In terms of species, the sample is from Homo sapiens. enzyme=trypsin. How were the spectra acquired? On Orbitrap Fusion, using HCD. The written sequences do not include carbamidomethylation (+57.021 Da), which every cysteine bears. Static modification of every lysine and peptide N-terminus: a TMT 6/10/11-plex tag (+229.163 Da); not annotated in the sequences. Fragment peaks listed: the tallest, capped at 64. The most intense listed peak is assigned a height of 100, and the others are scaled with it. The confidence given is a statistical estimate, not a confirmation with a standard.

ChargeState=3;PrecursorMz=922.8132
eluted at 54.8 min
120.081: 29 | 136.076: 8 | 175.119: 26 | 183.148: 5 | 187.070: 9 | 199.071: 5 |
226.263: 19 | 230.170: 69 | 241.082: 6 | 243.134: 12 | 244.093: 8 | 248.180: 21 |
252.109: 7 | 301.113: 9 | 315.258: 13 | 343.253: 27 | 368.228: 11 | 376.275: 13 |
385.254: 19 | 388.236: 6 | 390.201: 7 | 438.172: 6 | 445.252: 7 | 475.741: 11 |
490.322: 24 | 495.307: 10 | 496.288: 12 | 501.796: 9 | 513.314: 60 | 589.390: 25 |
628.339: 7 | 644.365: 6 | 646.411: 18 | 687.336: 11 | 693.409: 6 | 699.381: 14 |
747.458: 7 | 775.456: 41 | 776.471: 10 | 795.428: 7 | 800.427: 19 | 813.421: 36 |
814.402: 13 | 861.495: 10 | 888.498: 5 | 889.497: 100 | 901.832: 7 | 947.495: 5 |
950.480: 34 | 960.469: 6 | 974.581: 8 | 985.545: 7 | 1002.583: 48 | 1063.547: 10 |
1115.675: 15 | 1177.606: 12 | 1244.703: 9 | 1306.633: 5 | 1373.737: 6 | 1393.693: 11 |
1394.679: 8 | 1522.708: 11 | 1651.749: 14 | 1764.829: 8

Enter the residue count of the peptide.
22 amino acid residues.

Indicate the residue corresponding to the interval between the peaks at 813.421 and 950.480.
The two peaks differ by 137.059; this matches histidine (H), residue mass 137.059.

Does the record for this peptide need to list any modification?
No modifications to list.

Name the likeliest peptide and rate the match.
IFVGENILEESENLHNADQPLR
Confidence: confident
Other possibilities: none close

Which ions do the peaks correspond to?
889.497 (b6), 230.170 (whole tag), 513.314 (y4), 1002.583 (b7), 775.456 (b5), 813.421 (y7), 950.480 (y8), 120.081 (imm(F)), 343.253 (b1), 175.119 (y1), 589.390 (b3), 490.322 (b2), 385.254 (y3), 646.411 (b4), 1115.675 (b8), 1651.749 (y14), 699.381 (y6), 315.258 (a1), 243.134 (internal LE), 496.288 (y4-17), 1177.606 (y10), 1522.708 (y13), 1393.693 (y12), 475.741 (y8^2), 368.228 (y3-17), 1063.547 (y9), 187.070 (internal GE), 1244.703 (b9), 301.113 (internal GEN), 974.581 (a7), 1764.829 (y15), 244.093 (internal EN), 252.109 (internal HN), 747.458 (a5), 985.545 (b7-17), 628.339 (y5), 1373.737 (b10), 438.172 (internal HNAD), 1306.633 (y11)

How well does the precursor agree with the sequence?
Calculated m/z: 922.8135; error: -0.3 ppm.